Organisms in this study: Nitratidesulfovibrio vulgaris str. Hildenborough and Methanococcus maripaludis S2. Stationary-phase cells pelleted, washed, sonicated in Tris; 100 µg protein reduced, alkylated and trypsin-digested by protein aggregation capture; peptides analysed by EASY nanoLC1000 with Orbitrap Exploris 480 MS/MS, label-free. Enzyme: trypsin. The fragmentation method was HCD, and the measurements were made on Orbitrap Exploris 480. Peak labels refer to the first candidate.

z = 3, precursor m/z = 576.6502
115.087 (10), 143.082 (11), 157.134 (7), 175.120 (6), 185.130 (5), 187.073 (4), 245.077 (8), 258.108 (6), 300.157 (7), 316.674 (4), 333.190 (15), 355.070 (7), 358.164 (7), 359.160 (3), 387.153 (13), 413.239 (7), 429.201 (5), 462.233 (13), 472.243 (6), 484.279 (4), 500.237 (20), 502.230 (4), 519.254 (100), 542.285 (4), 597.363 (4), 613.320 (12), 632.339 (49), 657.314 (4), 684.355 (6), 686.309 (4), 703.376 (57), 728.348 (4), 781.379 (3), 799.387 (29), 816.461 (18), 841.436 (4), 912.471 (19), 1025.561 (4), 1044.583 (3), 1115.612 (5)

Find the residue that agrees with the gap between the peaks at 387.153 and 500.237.
Taking the difference yields 113.084, in agreement with leucine or isoleucine (L/I), residue mass 113.084.

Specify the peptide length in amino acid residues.
A total of 17 residues.

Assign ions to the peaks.
| m/z | ion |
|---|---|
| 175.120 | y1 +R |
| 333.190 | y3 +GT |
| 462.233 | y4 +E |
| 519.254 | y5 +G |
| 632.339 | y6 +L |
| 316.674 | y6^2 |
| 703.376 | y7 +A |
| 816.461 | y8 +L |
| 1044.583 | y10 +DI |
| 1115.612 | y11 +A |
| 143.082 | b2 +AA |
| 258.108 | b3 +D |
| 387.153 | b4 +E |
| 500.237 | b5 +I |
| 613.320 | b6 +I |
| 684.355 | b7 +A |
| 799.387 | b8 +D |
| 912.471 | b9 +I |
| 1025.561 | b10 +L |
| 502.230 | y5-NH3 |
| 781.379 | b8-H2O |
| 115.087 | a2 |
| 359.160 | a4 |
| 472.243 | a5 |
| 157.134 | int. IA-CO |
| 185.130 | int. IA |
| 187.073 | int. AD |
| 245.077 | int. DE |
| 300.157 | int. IAD |
| 358.164 | int. DEI |
| 413.239 | int. IIAD |
| 429.201 | int. ADEI |

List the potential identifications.
AADEIIADILALGEGTR, near certain

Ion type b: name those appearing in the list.
b2, b3, b4, b5, b6, b7, b8, b9 and b10.

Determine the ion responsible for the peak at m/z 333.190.
The ion at m/z 333.190 is y3, corresponding to the last 3 residues (GTR), charge 1+.